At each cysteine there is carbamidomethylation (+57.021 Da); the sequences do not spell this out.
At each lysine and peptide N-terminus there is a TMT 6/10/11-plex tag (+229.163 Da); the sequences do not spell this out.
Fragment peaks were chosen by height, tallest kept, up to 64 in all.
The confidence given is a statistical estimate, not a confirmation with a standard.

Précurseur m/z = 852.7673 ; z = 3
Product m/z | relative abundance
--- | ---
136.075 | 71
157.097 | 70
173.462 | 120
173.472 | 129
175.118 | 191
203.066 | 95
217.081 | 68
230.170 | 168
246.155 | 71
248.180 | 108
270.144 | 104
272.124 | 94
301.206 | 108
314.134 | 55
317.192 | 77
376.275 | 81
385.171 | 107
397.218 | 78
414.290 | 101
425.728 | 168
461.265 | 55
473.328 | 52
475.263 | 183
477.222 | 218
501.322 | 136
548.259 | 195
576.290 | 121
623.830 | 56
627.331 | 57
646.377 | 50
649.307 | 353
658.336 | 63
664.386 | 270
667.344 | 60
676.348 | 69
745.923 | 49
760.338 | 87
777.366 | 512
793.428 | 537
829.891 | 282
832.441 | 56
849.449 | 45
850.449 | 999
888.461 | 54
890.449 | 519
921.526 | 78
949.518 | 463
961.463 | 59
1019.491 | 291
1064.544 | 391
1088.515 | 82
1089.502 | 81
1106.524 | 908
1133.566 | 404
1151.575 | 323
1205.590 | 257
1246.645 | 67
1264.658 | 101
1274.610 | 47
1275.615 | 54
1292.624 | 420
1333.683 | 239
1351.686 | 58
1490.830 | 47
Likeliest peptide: AISYEGVDSLSVSELQTACAAR
Certainty: high, 99%
Precursor error: +2.4 ppm
Matched intensity: 81%
Bond coverage: 21 of 21
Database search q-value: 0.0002
Protein match: Letm1 RBD domain-containing protein (CTHT_0073430, G0SHU7)
Position in protein: 369-390
Residues the ladder does not order: none
Interpreted peaks:
| m/z | ion |
|---|---|
| 136.08 | Imm-Y |
| 157.10 | int(GV) |
| 175.12 | y1 |
| 203.07 | int(DS) |
| 217.08 | int(SE) |
| 230.17 | tag ion |
| 246.16 | y2 |
| 272.12 | int(GVD) |
| 301.21 | b1 |
| 317.19 | y3 |
| 414.29 | b2 |
| 473.33 | a3 |
| 477.22 | y4 |
| 501.32 | b3 |
| 548.26 | y5 |
| 646.38 | b4-H2O |
| 649.31 | y6 |
| 664.39 | b4 |
| 760.34 | y7-NH3 |
| 777.37 | y7 |
| 793.43 | b5 |
| 832.44 | b6-H2O |
| 850.45 | b6 |
| 890.45 | y8 |
| 921.53 | a7 |
| 949.52 | b7 |
| 1019.49 | y9 |
| 1064.54 | b8 |
| 1088.52 | y10-H2O |
| 1089.50 | y10-NH3 |
| 1106.52 | y10 |
| 1133.57 | b9-H2O |
| 1151.58 | b9 |
| 1205.59 | y11 |
| 1246.65 | b10-H2O |
| 1264.66 | b10 |
| 1274.61 | y12-H2O |
| 1275.62 | y12-H2O M+1 |
| 1292.62 | y12 |
| 1333.68 | b11-H2O |
| 1351.69 | b11 |

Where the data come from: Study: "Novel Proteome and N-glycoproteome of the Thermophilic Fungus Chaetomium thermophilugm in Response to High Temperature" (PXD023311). The sample material stems from Thermochaetoides thermophila. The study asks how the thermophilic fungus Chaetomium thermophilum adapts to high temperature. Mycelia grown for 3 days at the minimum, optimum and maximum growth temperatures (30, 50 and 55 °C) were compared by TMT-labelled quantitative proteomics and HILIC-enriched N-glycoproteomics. Recorded for this sample: strain: CGMCC 3.17990; material: mycelium; medium: CCM medium; time: 3 days growth; temperature: 30, 50 and 55 °C mixed in one TMT set; fraction: 15. Proteins were cut into peptides with trypsin. Which instrument and fragmentation? Q Exactive Plus and HCD.